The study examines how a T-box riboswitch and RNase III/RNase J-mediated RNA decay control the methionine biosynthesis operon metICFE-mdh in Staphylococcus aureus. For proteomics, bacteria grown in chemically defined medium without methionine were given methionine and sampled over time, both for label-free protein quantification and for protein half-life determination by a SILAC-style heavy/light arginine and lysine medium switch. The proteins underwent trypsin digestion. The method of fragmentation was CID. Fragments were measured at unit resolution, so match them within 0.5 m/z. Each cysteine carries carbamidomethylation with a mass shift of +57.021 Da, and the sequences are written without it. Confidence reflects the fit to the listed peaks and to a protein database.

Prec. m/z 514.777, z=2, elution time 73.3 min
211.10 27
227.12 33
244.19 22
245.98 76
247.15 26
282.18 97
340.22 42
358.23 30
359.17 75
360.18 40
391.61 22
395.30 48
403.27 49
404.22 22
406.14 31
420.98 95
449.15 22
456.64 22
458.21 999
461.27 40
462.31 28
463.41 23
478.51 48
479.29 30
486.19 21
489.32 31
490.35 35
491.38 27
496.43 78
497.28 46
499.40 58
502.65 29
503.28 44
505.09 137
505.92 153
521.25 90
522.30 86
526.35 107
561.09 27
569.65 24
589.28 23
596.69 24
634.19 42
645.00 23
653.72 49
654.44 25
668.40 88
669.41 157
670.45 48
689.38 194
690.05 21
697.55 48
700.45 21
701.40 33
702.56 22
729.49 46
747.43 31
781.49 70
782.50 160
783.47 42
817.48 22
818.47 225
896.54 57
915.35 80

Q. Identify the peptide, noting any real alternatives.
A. LPEYMIPR[Label:13C(6)15N(4)] (prob. 0.99)

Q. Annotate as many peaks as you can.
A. 211.10 [b2]; 282.18 [y2]; 340.22 [b3]; 395.30 [y3]; 458.21 [y7(2+)]; 503.28 [b4]; 505.92 [precursor-H2O(2+)]; 526.35 [y4]; 689.38 [y5]; 729.49 [b6-H2O]; 747.43 [b6]; 818.47 [y6]; 915.35 [y7]

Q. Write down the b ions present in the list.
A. b2, b3, b4 and b6.

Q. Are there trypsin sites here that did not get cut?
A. Missed sites: 0.